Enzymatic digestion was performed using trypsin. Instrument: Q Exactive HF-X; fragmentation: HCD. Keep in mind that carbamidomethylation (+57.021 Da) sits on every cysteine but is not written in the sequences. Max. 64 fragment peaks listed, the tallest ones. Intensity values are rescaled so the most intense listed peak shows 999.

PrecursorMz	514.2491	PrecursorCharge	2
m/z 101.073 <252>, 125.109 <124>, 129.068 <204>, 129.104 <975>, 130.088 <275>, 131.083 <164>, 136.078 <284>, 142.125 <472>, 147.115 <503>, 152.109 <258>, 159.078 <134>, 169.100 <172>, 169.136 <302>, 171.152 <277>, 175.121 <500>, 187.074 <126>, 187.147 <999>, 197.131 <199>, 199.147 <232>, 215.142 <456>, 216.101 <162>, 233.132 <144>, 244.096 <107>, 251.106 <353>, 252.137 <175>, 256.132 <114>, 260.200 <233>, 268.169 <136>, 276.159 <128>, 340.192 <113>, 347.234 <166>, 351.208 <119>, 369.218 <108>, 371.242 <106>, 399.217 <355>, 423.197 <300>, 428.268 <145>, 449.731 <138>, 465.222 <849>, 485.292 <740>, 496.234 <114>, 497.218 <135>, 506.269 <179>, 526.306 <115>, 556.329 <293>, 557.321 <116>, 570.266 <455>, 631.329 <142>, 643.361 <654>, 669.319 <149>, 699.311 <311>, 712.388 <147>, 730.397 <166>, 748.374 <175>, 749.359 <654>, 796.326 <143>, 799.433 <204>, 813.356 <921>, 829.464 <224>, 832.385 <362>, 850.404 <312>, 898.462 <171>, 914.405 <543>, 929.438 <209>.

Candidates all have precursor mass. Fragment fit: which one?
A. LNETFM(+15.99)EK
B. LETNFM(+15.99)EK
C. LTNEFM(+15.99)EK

The answer is C. Matched b and y ion counts: 5 for A, 5 for B and 8 for C.

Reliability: 99%
Marked peaks: 129.104 (y1-H2O), 130.088 (y1-NH3), 147.115 (y1), 187.147 (a2), 197.131 (b2-H2O), 215.142 (b2), 276.159 (y2), 423.197 (y3), 506.269 (y4-CH4SO), 570.266 (y4), 699.311 (y5), 749.359 (y6-CH4SO), 796.326 (y6-NH3), 813.356 (y6), 850.404 (y7-CH4SO), 914.405 (y7)